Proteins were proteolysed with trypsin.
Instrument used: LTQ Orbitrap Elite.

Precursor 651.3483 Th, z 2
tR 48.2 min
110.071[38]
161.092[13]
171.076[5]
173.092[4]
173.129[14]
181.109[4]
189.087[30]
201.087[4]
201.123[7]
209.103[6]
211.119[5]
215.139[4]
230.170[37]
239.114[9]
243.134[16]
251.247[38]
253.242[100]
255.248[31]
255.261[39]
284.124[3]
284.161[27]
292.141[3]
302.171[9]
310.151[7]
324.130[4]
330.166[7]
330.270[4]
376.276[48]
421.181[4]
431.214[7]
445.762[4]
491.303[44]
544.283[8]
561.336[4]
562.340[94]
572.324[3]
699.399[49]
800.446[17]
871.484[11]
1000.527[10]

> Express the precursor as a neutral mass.
A neutral mass of 1300.682 Da follows from (m/z − 1.00728) × 2.

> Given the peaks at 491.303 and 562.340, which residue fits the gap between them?
A gap of 71.037 fits alanine (A), residue mass 71.037.

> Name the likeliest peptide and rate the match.
TSIEATHADK(+229.16) (confident)

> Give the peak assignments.
562.340 [y3], 699.399 [y4], 376.276 [y1], 491.303 [y2], 110.071 [immonium H], 230.170 [cleaved tag], 189.087 [b2], 284.161 [b3-H2O], 800.446 [y5], 243.134 [int IE], 173.129 [int SI-CO], 161.092 [a2], 871.484 [y6], 1000.527 [y7], 239.114 [int TH], 302.171 [b3], 431.214 [b4], 310.151 [int ATH], 330.166 [int SIE], 201.123 [int SI], 209.103 [int HA], 171.076 [b2-H2O], 211.119 [int TH-CO], 201.087 [int EA], 181.109 [int HA-CO], 173.092 [int AT], 215.139 [int IE-CO], 324.130 [int HAD], 292.141 [int ATH-H2O]

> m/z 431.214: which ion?
The peak at m/z 431.214 is the ion b4, which here means the first 4 residues (TSIE), charge 1+.

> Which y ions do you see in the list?
y1, y2, y3, y4, y5, y6 and y7.

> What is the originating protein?
Uncharacterized protein (MGAL_10B092382B, A0A8B6HP92), residues 934 to 943.

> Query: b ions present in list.
b2, b3 and b4.